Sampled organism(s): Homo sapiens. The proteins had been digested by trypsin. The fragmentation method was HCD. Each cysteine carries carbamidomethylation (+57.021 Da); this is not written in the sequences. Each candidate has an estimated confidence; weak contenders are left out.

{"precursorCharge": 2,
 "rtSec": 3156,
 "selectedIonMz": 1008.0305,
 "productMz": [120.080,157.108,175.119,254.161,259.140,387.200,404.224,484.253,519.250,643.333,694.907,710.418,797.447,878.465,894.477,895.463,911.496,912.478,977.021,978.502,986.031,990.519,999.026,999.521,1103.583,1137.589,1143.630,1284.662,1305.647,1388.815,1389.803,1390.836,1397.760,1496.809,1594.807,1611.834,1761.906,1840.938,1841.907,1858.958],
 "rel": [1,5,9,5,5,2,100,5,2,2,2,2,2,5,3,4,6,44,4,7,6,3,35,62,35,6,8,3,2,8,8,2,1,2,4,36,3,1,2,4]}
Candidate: RPTELLSN(deam)PQFIVDGATR
Confidence in the match: 99%
Other possibilities: none close
PTMs: deamidation on N8
Molecular formula: C88H143N25O29
Error: -0.9 ppm
Explained intensity: 86%
Protein match: Calpain-1 catalytic subunit (CAPN1, P07384)
Protein positions: 87-104
Order taken from the database: T3-E4, P9-Q10, I12-V13, G15-T17
Annotated peaks: immonium F at 120.080, y1-H2O at 157.108, y1 at 175.119, b2 at 254.161, y2-NH3 at 259.140, y4-NH3 at 387.200, y4 at 404.224, b4 at 484.253, y5 at 519.250, b6 at 710.418, b7 at 797.447, y8 at 878.465, b8-H2O at 894.477, b8 at 912.478, p-H2O++ at 999.026, p-NH3++ at 999.521, y10 at 1103.583, b10 at 1137.589, b11 at 1284.662, y12 at 1305.647, b13 at 1496.809, b14-NH3 at 1594.807, b14 at 1611.834, y16 at 1761.906, b17 at 1840.938, y17-NH3 at 1841.907, y17 at 1858.958